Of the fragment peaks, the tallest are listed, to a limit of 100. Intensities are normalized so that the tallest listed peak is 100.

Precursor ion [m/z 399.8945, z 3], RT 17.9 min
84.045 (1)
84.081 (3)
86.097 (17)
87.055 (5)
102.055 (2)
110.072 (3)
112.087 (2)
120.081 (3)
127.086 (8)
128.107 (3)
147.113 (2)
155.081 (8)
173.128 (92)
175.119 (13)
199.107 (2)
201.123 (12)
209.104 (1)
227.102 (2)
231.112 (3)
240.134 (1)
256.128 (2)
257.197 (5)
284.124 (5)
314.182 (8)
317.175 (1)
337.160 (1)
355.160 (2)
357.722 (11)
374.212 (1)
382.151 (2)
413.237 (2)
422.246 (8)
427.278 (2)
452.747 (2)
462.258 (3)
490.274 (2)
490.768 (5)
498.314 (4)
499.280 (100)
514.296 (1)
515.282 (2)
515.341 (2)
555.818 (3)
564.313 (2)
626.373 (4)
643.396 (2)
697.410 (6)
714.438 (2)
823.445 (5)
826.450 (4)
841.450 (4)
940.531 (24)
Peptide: SLGPEAQALRR, probability 0.99
Molecular formula: C50H88N18O16
Theoretical neutral mass: 1196.6626 Da
Error: -0.7 ppm
Matched intensity: 87%
Bonds covered: 8 of 10
Organism: Sordaria macrospora
Observed mass: 1196.662 Da
Stretches of unproven order: A8-R10
Identified fragments: 84.045 (immonium E-H2O) | 86.097 (immonium L/I) | 102.055 (immonium E) | 112.087 (immonium R-NH3) | 127.086 (GP-CO internal) | 155.081 (GP internal) | 173.128 (a2) | 175.119 (y1) | 199.107 (PE-CO internal) | 201.123 (b2) | 227.102 (PE internal) | 240.134 (b3-H2O) | 284.124 (GPE internal) | 314.182 (y8^3) | 355.160 (GPEA internal) | 357.722 (y6^2) | 413.237 (y7-H2O^2) | 422.246 (y7^2) | 427.278 (y3-NH3) | 462.258 (y8-NH3^2) | 490.274 (y9-H2O^2) | 490.768 (y9-NH3^2) | 498.314 (y4-NH3) | 499.280 (y9^2) | 515.341 (y4) | 555.818 (y10^2) | 626.373 (y5-NH3) | 643.396 (y5) | 697.410 (y6-NH3) | 714.438 (y6) | 826.450 (y7-NH3) | 940.531 (y8)

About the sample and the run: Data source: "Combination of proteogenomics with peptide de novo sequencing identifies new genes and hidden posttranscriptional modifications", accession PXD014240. The sample originates from Sordaria macrospora. The sample: strain: R19027 (wild type); genotype: wild type; genome: PRJNA391581; material: mycelium; time: 7 days; medium: BMM liquid medium; method: trypsin digestion, pH 8. The protease here was trypsin.